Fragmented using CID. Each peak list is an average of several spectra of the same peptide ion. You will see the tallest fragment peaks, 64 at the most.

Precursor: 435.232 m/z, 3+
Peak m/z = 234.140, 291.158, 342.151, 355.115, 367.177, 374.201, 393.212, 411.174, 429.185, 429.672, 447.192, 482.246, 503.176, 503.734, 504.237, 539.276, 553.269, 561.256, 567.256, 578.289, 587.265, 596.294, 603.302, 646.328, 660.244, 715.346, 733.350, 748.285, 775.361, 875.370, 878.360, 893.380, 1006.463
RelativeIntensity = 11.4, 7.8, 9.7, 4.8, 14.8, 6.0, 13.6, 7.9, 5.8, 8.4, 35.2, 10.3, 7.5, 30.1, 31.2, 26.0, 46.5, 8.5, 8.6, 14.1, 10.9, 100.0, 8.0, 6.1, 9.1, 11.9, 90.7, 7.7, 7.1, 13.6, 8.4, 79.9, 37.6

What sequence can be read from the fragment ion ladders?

The precursor m/z of 435.232 at charge 3+ translates to a neutral mass of 1302.674 Da.

The y ladder begins at 19.018 (water plus a proton) and is read from the C-terminus:
y2 234.140: +215.122 = a gap, perhaps K + S
y3 291.158: +57.018 = G
y5 539.276: +248.118 = a gap, perhaps F + T
y6 596.294: +57.018 = G
y7 733.350: +137.056 = H
y 893.380: +160.030 = a gap, perhaps C + G
y 1006.463: +113.083 = L/I
Remaining mass between the last y ion and MH+: 297.22 = a stretch of undetermined residues

From these steps alone: <gap 297.22>L<gap 160.030>HG<gap 248.118>G<gap 215.122>. L = Leu or Ile.

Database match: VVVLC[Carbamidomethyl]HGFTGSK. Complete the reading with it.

The gap of 297.22 is VVV, calculated 297.205.
The gap of 160.030 is C[Carbamidomethyl], calculated 160.031.
The gap of 248.118 is FT, calculated 248.116.
The gap of 215.122 is SK, calculated 215.127.
Peptide mass: 1302.675 Da (calculated).

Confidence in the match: 0.99
Assignments:
- y2, 234.140
- y3, 291.158
- internal HGF, 342.151
- internal C[Carbamidomethyl]HG, 355.115
- y7^2, 367.177
- y4-H2O, 374.201
- internal LC[Carbamidomethyl]H, 411.174
- y8^2, 447.192
- y9^2, 503.734
- y9^2 M+1, 504.237
- y5, 539.276
- y10^2, 553.269
- y6-H2O, 578.289
- y6, 596.294
- y7-H2O, 715.346
- y7, 733.350
- y8-H2O, 875.370
- y8, 893.380
- y9, 1006.463